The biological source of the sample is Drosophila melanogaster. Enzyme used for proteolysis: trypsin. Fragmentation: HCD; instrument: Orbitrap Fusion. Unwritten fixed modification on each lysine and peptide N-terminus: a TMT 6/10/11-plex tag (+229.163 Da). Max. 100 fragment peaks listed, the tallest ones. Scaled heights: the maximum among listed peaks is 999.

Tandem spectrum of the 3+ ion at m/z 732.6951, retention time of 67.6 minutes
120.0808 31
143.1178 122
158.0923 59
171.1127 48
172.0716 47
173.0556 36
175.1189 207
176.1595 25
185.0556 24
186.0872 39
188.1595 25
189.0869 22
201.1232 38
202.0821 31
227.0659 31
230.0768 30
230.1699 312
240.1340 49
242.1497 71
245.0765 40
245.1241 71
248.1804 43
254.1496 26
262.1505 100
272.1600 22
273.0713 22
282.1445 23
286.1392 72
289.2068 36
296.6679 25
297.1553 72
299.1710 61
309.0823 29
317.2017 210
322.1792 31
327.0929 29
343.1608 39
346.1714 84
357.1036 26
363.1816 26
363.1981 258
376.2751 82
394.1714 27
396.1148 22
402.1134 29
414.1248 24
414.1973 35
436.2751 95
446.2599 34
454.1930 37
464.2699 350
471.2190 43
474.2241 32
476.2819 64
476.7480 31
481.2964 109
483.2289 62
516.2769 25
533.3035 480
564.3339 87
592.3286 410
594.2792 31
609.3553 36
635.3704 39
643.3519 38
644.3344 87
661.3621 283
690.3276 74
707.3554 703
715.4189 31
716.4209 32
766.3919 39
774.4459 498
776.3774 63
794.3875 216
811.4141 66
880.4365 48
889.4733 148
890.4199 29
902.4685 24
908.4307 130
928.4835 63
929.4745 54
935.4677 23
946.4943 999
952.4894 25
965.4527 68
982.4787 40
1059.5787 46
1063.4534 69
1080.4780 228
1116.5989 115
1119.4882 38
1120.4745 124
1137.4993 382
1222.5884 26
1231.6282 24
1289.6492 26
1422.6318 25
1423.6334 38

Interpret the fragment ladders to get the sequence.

Taking the precursor at m/z 732.6951 with its charge of 3+, we get a neutral mass of 2195.063 Da.

Here is the y series, read from the C-terminus and starting from water plus a proton (19.018):
y1 175.1189: +156.1011 = R
y2 262.1505: +87.0316 = S
y3 363.1981: +101.0476 = T
y4 476.2819: +113.0838 = L/I
y5 533.3035: +57.0216 = G
y6 661.3621: +128.0586 = Q
y7 774.4459: +113.0838 = L/I
y8 889.4733: +115.0274 = D
y9 946.4943: +57.0210 = G
y10 1059.5787: +113.0844 = L/I
y11 1116.5989: +57.0202 = G
y12 1231.6282: +115.0293 = D
The whole peptide (MH+) lies 964.44 above the last y ion, matching a gap (residues unknown)

b fragments, read from the N-terminus, starting with one proton (1.007):
b1 317.2017: +316.1944 = S with the terminal +229.16
b2 464.2699: +147.0682 = F
b3 592.3286: +128.0587 = Q
b4 707.3554: +115.0268 = D
b5 794.3875: +87.0321 = S
b6 908.4307: +114.0432 = N
b7 965.4527: +57.0220 = G
b8 1080.4780: +115.0253 = D
b9 1137.4993: +57.0213 = G
b(n) 1422.6318: +285.1325 = a mass that would fit E + R, or V + W

The peptide that matches is SFQDSNGDGIGDLQGITSR, with a calculated mass of 2195.066 Da. The steps do not tell L from I, so the letters chosen there are not shown by the ladders.

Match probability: 99%
Identified fragments:
y1 175.12
y2 262.15
y3 363.20
y4 476.28
y5 533.30
y6 661.36
y7 774.45
y8 889.47
y9 946.49
y10 1059.58
y11 1116.60
y12 1231.63
b1 317.20
b2 464.27
b3 592.33
b4 707.36
b5 794.39
b6 908.43
b7 965.45
b8 1080.48
b9 1137.50
b12 1422.63
y1-NH3 158.09
y2-NH3 245.12
y3-NH3 346.17
y5-NH3 516.28
y6-H2O 643.35
y6-NH3 644.33
y6-H2O++ 322.18
y9-H2O 928.48
y9-NH3 929.47
b2-H2O 446.26
b4-NH3 690.33
b5-H2O 776.38
b6-H2O 890.42
b8-NH3 1063.45
b9-H2O 1119.49
b9-NH3 1120.47
a1 289.21
a2 436.28
a3 564.33
a5 766.39
a6 880.44
internal GI-CO 143.12
internal GI 171.11
internal NG 172.07
internal GD 173.06
internal QG 186.09
internal TS 189.09
internal SN 202.08
internal GDG 230.08
internal LQ 242.15
internal GIT-H2O 254.15
internal GIT 272.16
internal DGI 286.14
internal LQG 299.17
internal GDGI 343.16
internal GDLQ 414.20
immonium F 120.08
tag ion 230.17
b12 13C 1423.63